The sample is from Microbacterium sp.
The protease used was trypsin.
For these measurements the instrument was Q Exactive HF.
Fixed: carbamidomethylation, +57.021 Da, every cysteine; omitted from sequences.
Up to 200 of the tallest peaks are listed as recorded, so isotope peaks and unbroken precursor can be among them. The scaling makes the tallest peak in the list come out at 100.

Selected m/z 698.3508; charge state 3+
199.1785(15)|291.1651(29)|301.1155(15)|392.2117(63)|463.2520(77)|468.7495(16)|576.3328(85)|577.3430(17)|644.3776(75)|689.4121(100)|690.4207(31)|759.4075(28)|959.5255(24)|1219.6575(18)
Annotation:
689.4121 → y7
576.3328 → y6
463.2520 → y5
392.2117 → y4
690.4207 → y7 isotope
291.1651 → y3
301.1155 → internal-DGQ
Call: ADGQVEEVTFDNVIIATGSK [fairly high]
Explained intensity: 67%
Backbone bonds with an ion: 5 of 19
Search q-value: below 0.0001
From protein: Dihydrolipoyl dehydrogenase (lpdA, A0ACD4B9U1)
Residues whose order the peaks leave open: A1-V13, G18-K20